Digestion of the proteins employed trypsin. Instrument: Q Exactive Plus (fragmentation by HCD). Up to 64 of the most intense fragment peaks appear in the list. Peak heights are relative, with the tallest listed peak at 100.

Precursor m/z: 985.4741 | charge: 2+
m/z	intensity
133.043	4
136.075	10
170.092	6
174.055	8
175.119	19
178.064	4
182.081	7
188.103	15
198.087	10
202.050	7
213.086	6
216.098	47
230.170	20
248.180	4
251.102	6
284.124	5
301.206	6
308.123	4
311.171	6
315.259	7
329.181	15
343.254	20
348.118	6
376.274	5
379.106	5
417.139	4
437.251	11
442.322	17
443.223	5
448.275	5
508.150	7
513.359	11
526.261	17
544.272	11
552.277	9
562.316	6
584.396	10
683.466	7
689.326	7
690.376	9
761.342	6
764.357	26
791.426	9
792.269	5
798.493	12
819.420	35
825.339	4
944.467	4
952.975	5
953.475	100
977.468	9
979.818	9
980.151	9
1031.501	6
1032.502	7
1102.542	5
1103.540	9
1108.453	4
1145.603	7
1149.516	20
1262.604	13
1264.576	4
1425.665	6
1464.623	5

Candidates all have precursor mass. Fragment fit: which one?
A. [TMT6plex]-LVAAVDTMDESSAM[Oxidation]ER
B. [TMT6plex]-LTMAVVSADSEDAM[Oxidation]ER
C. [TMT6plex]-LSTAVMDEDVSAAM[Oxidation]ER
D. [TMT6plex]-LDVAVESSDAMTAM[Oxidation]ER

Best fit: A
Series b and y, matched ions: 9 for A, 2 for B, 2 for C and 3 for D.

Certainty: 98%
Assignments: 953.475 [p-CH4SO++], 343.254 [b1], 230.170 [tag ion], 175.119 [y1], 442.322 [b2], 798.493 [b6], 513.359 [b3], 584.396 [b4], 315.259 [a1], 683.466 [b5], 1145.603 [b9], 761.342 [y7-CH4SO], 1464.623 [y14-CH4SO], 1108.453 [y10-CH4SO], 825.339 [y7]